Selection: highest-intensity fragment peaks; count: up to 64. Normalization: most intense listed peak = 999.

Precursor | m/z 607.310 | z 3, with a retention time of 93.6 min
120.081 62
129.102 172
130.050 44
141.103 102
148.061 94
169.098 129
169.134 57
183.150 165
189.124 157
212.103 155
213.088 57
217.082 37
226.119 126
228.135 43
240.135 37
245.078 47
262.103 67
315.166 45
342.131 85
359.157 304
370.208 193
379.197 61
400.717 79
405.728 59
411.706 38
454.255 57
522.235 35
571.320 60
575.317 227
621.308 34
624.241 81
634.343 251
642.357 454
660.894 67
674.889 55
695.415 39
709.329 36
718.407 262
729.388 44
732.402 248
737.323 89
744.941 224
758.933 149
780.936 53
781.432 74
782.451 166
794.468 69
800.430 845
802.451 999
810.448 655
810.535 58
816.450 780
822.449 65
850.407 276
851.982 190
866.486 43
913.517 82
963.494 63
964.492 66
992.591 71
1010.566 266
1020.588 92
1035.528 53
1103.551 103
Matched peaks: y1-H2O at 130.050 | y1 at 148.061 | a2 at 217.082 | b2 at 245.078 | y2 at 262.103 | y3-NH3 at 342.131 | y3 at 359.157 | b5 at 624.241 | a6 at 709.329 | b6 at 737.323 | b7 at 850.407 | b8 at 963.494 | b8 13C at 964.492 | b10-H2O at 1103.551
Candidate sequences:
1) DEQNHLLIASVQLPNE (90%)
PTMs: none
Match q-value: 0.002
Protein match: Probable histone-binding protein Caf1 (LOC113509042, A0A7E5X604)
Location: 76-91

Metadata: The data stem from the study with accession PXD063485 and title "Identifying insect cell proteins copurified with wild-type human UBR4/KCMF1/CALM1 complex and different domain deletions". Sample from Trichoplusia ni. Recorded for this sample: strain: High Five cells; material: purified recombinant human UBR4/KCMF1/CALM1 complex with copurified insect proteins; extract: HisTrap affinity and size-exclusion purification. The proteins had been digested by Asp-N. The measurements used Orbitrap Exploris 480 as the mass spectrometer and HCD for fragmentation.